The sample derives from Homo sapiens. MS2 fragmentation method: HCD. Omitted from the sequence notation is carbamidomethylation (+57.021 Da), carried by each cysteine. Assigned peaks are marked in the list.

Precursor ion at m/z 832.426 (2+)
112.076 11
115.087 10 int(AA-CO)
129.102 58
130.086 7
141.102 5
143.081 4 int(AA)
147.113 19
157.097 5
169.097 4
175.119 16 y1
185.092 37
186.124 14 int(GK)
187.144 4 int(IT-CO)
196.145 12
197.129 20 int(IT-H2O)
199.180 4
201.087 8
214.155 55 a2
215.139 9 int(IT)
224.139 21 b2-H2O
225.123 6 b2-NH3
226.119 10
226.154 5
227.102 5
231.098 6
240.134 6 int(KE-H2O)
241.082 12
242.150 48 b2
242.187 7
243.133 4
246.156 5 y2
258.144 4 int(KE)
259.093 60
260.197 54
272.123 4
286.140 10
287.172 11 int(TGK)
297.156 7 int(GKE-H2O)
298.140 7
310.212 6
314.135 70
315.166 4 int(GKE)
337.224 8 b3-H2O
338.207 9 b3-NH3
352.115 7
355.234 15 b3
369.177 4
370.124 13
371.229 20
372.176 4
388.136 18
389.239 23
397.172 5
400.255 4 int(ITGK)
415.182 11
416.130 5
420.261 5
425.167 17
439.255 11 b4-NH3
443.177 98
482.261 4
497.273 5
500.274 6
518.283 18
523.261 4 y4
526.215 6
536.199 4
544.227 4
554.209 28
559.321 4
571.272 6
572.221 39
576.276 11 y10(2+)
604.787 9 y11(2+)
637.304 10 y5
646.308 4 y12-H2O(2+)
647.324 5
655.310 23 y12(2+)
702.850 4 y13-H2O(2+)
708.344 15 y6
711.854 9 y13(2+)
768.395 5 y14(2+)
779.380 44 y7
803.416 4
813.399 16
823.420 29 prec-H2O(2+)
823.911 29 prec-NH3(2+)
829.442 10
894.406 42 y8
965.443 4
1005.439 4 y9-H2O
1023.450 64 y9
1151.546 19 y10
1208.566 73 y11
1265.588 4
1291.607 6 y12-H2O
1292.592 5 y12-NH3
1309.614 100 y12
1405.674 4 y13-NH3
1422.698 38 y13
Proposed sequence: QLITGKEDAANNYAR
Estimated probability: 0.99
Calculated monoisotopic mass: 1662.8325 Da | Share of listed intensity explained: 51% | Measured neutral mass: 1662.837 Da